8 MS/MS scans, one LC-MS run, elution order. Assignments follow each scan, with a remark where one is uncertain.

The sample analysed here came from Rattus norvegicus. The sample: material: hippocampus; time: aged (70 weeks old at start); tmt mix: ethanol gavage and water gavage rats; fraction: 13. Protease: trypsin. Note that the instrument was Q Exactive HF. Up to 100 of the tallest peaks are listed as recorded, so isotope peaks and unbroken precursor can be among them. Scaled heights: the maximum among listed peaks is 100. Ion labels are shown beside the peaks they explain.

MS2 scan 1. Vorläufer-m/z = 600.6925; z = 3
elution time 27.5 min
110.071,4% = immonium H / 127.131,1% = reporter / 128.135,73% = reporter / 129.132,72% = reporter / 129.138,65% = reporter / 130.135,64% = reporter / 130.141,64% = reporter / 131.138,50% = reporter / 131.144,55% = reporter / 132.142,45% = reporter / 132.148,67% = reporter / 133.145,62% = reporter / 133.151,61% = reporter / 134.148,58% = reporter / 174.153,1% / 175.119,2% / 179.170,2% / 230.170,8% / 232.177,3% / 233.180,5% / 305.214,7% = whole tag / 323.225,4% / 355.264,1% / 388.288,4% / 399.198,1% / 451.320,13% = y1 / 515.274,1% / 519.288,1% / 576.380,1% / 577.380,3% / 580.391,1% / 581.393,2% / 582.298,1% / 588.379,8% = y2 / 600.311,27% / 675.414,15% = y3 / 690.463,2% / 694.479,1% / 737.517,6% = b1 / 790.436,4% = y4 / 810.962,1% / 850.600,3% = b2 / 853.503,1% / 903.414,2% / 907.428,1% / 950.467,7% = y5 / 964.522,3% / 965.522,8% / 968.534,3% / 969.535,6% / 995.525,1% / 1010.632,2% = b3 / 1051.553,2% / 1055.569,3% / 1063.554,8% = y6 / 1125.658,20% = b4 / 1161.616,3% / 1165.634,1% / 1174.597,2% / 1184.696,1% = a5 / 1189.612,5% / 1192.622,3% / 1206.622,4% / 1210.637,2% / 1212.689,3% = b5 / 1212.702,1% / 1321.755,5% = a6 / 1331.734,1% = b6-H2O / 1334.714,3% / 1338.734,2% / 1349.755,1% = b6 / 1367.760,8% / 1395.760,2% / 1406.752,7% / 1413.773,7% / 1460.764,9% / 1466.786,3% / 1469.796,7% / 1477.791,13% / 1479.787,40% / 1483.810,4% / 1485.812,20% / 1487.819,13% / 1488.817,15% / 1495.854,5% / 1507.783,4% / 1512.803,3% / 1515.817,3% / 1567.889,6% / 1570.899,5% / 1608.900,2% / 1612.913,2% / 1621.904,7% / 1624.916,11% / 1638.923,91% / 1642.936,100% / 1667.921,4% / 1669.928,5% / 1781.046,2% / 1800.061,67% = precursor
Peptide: (tmtpro)-K(tmtpro)IC(cam)N(deam)SHK(tmtpro)
Estimated probability: 90%
Modifications: a TMTpro tag on the N-terminus, a TMTpro tag on K1, carbamidomethylation on C3, deamidation on N4 and a TMTpro tag on K7 | Protein: Purine-rich element-binding protein gamma (Purg, A6IVT5) | Location: 327-333

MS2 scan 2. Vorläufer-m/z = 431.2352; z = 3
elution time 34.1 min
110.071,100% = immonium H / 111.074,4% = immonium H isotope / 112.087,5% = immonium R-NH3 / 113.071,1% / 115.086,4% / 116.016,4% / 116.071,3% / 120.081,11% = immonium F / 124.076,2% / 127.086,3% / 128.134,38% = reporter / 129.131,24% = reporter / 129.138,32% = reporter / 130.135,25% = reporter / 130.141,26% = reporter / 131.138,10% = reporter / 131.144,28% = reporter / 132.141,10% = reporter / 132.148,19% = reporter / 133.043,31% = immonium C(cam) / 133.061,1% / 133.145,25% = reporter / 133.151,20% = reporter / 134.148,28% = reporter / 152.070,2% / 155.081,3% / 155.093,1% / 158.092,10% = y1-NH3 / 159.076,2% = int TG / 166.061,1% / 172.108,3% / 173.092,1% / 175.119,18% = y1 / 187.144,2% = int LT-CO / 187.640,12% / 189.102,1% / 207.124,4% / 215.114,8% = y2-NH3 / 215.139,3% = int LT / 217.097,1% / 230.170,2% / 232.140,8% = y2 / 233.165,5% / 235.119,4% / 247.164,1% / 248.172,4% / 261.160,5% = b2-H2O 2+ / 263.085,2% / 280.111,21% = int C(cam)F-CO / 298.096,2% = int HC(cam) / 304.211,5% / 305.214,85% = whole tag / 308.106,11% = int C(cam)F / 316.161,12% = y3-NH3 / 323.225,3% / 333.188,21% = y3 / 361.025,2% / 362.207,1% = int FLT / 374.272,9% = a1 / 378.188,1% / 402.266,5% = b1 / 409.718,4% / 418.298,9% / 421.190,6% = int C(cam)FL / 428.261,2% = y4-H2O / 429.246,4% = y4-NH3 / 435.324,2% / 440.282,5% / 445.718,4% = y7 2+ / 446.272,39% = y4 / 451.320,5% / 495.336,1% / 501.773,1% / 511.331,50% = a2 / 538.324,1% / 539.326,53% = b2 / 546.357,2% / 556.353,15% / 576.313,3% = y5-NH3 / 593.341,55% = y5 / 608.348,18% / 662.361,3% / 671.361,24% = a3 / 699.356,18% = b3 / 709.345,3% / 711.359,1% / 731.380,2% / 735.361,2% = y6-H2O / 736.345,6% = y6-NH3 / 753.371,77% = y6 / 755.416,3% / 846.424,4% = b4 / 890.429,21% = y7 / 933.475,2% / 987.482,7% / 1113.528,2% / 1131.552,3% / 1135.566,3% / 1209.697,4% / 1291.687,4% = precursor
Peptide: (tmtpro)-PHC(cam)FLTGR
Estimated probability: 99%
Modifications: a TMTpro tag on the N-terminus and carbamidomethylation on C3 | Protein: Isoaspartyl peptidase/L-asparaginase (Asrgl1, Q8VI04) | Location: 136-143

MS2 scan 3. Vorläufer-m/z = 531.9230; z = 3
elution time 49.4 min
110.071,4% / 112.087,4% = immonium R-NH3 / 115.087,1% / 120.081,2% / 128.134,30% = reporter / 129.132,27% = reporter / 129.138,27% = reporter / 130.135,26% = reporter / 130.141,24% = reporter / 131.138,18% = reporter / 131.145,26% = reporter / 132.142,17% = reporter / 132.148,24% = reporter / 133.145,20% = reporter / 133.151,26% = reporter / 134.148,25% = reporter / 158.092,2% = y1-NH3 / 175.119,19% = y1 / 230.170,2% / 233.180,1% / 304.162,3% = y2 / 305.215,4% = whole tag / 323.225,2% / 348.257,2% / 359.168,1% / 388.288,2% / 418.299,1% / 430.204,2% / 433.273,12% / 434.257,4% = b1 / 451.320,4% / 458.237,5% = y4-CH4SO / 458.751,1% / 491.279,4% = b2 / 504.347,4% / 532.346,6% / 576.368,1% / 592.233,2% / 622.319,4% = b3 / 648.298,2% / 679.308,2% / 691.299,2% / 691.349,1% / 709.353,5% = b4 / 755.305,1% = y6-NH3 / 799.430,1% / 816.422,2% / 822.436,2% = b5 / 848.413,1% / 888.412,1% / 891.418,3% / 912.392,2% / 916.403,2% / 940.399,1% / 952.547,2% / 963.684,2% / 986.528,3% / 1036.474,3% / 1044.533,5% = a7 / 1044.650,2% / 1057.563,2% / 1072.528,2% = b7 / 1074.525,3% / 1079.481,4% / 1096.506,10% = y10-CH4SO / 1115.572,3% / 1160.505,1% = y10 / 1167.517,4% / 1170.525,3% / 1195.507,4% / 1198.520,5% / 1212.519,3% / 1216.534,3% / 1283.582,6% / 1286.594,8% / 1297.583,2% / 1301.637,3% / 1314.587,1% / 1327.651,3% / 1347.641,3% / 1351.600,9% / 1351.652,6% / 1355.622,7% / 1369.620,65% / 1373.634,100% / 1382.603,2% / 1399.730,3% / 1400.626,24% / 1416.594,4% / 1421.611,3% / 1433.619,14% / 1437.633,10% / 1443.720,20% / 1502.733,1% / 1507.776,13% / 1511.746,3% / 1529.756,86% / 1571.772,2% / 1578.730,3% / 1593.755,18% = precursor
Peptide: (tmtpro)-EGMSIVEAM(ox)ER, carrying a sodium ion in place of a proton (+21.982 Da) at an undetermined site
Estimated probability: 40%

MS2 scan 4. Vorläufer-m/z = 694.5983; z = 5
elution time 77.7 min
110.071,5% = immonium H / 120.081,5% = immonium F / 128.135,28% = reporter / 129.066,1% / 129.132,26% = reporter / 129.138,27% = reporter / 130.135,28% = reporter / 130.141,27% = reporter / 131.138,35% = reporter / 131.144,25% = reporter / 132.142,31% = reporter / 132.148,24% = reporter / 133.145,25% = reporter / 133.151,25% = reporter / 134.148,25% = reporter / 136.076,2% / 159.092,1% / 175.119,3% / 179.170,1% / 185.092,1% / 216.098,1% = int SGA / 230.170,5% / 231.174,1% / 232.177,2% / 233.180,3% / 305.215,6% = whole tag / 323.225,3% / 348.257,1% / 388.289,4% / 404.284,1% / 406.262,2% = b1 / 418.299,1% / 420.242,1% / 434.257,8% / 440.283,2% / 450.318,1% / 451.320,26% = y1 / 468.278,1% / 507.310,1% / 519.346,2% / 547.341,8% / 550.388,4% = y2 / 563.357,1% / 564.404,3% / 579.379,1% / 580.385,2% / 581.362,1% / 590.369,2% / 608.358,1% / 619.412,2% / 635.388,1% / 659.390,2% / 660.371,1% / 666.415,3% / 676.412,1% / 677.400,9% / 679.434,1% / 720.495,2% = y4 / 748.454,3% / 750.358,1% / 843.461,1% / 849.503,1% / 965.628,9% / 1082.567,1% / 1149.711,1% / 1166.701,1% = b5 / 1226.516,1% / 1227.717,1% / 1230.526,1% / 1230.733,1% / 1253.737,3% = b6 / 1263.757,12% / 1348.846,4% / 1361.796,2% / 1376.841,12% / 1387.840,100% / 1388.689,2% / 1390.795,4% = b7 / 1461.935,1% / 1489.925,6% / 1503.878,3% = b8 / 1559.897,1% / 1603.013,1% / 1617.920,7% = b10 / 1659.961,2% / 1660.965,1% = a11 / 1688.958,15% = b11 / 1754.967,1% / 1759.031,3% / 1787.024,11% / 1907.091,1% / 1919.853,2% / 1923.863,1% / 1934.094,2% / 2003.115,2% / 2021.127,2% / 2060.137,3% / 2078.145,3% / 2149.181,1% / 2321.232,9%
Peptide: (tmtpro)-TK(tmtpro)EQASHLGGAVFSGAGN(deam)IAAATGLVK(tmtpro)
Estimated probability: 85%
Modifications: a TMTpro tag on the N-terminus, a TMTpro tag on K2, deamidation on N18 and a TMTpro tag on K27 | Protein: Beta-synuclein (Sncb, Q63754) | Location: 59-85

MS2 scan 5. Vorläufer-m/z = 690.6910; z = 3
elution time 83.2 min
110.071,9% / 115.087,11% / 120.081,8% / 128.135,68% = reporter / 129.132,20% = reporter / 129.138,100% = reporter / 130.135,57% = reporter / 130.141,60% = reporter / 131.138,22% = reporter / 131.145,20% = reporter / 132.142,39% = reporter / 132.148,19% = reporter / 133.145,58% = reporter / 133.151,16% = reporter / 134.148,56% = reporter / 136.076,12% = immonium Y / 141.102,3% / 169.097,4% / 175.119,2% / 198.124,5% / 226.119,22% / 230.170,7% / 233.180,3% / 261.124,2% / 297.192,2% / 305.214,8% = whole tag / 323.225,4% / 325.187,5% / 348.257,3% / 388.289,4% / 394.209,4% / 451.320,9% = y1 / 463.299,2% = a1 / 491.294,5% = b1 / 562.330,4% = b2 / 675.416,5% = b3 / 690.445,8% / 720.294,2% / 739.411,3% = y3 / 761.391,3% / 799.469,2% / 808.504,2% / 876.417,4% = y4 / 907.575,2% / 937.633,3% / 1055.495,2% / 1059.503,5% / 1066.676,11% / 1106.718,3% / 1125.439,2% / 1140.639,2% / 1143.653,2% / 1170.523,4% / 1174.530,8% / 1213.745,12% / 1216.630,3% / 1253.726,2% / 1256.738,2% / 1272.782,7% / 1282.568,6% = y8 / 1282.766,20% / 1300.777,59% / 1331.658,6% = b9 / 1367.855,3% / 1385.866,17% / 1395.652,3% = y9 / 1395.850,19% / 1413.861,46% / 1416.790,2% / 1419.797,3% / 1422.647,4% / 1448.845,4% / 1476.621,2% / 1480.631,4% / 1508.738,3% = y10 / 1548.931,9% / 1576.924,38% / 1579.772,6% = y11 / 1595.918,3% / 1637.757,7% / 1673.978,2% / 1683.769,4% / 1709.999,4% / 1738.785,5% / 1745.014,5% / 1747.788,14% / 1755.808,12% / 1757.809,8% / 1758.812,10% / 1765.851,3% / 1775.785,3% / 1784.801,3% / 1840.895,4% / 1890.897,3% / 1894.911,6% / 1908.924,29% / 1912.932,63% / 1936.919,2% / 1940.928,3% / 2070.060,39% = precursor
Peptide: (tmtpro)-WALLGYADDQC(cam)K(tmtpro) with a sodium ion in place of a proton (+21.982 Da) (unlocalised)
Estimated probability: 40%

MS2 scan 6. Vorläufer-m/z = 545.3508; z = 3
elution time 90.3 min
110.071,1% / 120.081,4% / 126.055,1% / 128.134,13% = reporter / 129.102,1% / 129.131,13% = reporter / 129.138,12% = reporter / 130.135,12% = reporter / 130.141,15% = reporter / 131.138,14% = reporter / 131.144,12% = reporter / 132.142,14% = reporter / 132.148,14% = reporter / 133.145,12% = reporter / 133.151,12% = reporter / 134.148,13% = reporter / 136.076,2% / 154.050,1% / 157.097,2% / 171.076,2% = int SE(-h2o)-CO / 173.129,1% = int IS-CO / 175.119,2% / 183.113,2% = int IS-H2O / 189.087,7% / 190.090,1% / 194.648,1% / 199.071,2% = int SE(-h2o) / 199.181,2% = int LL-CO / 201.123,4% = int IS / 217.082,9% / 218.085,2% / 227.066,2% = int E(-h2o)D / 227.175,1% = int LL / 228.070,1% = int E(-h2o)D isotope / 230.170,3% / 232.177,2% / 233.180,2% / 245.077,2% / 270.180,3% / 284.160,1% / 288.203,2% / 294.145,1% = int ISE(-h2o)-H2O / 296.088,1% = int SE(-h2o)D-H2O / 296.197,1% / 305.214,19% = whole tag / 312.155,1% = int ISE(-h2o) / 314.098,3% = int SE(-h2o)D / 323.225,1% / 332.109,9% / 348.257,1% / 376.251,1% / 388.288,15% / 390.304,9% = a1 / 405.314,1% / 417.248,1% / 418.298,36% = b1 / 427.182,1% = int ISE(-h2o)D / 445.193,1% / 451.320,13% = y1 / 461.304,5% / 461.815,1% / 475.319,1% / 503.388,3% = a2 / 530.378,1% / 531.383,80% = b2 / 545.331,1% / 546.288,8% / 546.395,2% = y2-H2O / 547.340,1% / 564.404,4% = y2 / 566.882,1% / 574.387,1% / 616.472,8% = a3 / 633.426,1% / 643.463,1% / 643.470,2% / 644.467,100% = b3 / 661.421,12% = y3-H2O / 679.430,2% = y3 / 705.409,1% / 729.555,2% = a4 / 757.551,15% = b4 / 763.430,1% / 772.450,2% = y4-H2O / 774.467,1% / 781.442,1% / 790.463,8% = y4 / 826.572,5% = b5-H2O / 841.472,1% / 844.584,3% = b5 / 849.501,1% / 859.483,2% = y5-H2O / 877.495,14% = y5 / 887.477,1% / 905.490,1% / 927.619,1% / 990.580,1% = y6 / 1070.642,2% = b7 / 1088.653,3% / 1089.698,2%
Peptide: (tmtpro)-ILLISE(-h2o)DLK(tmtpro)
Estimated probability: 55%
Could also be: (tmtpro)-ILLISED(-h2o)LK(tmtpro) 35%
Localization is not certain.

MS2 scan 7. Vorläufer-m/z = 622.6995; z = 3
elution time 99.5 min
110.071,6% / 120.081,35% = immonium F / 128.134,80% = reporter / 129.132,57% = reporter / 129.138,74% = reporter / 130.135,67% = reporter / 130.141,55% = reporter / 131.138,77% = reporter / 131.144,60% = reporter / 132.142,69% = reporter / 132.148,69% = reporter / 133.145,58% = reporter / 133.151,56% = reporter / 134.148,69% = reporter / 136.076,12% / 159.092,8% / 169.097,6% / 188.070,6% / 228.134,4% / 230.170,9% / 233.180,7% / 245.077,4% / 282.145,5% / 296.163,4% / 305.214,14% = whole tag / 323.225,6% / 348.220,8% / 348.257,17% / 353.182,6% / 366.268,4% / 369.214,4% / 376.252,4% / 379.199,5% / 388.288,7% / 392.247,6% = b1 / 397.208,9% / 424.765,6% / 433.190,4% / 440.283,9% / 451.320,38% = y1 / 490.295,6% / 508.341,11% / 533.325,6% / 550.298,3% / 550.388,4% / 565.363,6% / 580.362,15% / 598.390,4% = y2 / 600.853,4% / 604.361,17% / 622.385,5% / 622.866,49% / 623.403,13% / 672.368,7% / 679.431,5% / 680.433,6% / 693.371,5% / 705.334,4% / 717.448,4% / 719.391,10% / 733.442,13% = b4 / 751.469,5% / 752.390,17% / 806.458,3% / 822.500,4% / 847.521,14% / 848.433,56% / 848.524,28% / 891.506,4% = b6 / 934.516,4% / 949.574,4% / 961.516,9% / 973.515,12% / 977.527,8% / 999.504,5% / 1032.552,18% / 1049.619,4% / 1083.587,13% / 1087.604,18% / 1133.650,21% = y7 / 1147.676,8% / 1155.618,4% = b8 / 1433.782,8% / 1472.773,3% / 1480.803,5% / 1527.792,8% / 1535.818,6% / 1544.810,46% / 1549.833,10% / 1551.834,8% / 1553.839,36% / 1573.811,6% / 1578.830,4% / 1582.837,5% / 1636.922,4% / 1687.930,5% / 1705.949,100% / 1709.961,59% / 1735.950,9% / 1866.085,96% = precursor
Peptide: (tmtpro)-SILDASLELFK(tmtpro) with a sodium ion in place of a proton (+21.982 Da); the site is not settled
Estimated probability: 40%

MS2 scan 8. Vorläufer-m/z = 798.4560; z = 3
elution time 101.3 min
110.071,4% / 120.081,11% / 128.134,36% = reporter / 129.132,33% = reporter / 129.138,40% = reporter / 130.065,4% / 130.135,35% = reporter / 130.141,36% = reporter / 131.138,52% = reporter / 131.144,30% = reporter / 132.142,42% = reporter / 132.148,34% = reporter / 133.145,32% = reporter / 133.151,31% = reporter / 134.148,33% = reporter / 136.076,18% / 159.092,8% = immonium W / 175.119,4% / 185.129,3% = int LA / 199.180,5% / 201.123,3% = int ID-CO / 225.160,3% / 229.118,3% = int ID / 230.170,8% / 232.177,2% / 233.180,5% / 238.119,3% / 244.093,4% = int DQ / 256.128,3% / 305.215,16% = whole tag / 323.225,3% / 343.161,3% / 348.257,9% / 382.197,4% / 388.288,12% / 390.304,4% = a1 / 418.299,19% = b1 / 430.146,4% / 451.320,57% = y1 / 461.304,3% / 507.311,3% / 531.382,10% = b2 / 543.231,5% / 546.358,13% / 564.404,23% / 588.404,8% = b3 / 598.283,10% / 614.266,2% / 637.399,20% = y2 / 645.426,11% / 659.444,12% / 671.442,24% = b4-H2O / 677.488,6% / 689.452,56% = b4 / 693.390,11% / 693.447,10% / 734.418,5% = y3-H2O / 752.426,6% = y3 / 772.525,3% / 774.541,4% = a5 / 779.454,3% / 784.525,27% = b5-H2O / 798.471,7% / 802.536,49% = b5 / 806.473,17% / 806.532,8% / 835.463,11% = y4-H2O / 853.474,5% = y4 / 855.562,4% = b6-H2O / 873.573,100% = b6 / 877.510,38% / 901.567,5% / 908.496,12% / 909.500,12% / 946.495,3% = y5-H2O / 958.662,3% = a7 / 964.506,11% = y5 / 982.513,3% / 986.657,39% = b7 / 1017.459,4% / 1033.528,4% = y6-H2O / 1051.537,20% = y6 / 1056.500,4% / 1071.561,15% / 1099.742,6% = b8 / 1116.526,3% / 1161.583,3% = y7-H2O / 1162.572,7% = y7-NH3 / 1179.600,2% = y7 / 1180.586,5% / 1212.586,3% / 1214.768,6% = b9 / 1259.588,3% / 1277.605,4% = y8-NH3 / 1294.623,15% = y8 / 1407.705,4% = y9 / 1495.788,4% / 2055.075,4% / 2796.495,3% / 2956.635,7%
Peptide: (tmtpro)-ILGTLALIDQSE(-h2o)TDWK(tmtpro)
Estimated probability: 50%
Could also be: (tmtpro)-ILGTLALIDQS(-h2o)ETDWK(tmtpro) 30%; (tmtpro)-ILGTLALIDQSET(-h2o)DWK(tmtpro) 10%
Localization is not certain.
Protein: inorganic diphosphatase (Ppa2, D4A830) | Location: 183-198